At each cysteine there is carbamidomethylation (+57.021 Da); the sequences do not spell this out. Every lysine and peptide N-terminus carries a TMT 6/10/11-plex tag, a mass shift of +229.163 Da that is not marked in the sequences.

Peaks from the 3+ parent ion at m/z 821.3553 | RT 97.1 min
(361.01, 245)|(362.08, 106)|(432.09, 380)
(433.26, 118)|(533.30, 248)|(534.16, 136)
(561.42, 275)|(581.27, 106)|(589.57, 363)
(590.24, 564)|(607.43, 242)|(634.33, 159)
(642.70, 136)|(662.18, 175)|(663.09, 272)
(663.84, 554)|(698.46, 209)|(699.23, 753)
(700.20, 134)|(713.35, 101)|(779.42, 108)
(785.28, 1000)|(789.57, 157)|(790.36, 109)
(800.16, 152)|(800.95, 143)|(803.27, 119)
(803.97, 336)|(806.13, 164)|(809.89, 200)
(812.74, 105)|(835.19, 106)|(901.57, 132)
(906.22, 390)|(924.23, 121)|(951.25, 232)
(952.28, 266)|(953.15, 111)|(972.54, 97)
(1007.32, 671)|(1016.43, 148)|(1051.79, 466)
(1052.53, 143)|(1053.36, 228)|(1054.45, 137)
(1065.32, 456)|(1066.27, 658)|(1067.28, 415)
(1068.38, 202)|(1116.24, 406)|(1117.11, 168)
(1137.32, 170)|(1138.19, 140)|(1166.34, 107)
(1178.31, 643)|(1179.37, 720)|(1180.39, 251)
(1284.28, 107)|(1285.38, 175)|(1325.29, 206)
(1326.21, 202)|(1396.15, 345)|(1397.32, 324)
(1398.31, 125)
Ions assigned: 361.01 (y3), 432.09 (y4), 662.18 (y6), 951.25 (y8), 1066.27 (y9), 1137.32 (y10), 1284.28 (y11), 642.70 (y11²⁺), 952.28 (b6), 1065.32 (b7), 1178.31 (b8), 1325.29 (b9), 663.09 (b9²⁺), 1051.79 (b16²⁺), 1116.24 (b17²⁺), 924.23 (a6), 699.23 (y12²⁺ or b10²⁺), 433.26 (y4 isotope), 953.15 (b6 isotope), 1067.28 (y9 isotope), 1138.19 (y10 isotope), 1326.21 (b9 isotope)
Best candidate: CSACDEIIFADECTEAEGR [99%]
Modified residues: only the fixed ones
Monoisotopic mass: 2461.0399 Da
Mass error: +1.7 ppm
Share of listed intensity explained: 39%
Backbone bonds with an ion: 10 of 18
Measured neutral mass: 2461.044 Da

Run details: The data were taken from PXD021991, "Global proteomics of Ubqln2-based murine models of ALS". Species listed for the study: Homo sapiens and Mus musculus. Sample details: material: hippocampus; tmt channels: Ubqln2 knockout and wild type littermates mixed; method: TMT10-plex SPS-MS3, Orbitrap Fusion; fraction: 4. The protein sample was treated with trypsin for digestion. Fragmentation used: CID. Fragment tolerance: 0.5 m/z.